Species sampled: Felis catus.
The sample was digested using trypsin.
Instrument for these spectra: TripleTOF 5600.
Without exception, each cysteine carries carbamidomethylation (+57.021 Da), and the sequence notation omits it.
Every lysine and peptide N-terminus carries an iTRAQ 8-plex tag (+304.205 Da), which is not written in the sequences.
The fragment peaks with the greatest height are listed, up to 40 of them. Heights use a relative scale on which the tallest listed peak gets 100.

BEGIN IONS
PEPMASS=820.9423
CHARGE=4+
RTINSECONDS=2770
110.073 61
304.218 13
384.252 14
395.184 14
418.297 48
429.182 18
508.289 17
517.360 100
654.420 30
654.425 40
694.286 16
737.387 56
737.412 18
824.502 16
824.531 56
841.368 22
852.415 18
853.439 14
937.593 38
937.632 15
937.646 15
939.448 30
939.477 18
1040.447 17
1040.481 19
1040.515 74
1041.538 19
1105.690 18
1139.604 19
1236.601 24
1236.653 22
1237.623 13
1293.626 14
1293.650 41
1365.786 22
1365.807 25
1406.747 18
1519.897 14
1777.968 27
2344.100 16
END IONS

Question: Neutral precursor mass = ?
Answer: Result 3279.740 Da; calc: (m/z − 1.00728) × 4.

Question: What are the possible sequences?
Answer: LVHLGLPAMEHQFPLGPVTSDTQGLYR 99%

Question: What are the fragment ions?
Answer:
- y4, 508.289
- y6, 737.387
- y7, 852.415
- y8, 939.448
- y9, 1040.515
- y11, 1236.601
- y12, 1293.650
- y13, 1406.747
- y21, 2344.100
- b1, 418.297
- b2, 517.360
- b3, 654.425
- b4^2+, 384.252
- b5, 824.531
- b8, 1105.690
- b10, 1365.786
- b13, 1777.968
- internal-PAME, 429.182
- H immonium, 110.073

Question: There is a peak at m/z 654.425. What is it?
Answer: The ion observed at m/z 654.425 is b3. It represents the first 3 residues (LVH), charge 1+.

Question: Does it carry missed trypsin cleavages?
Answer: No, none.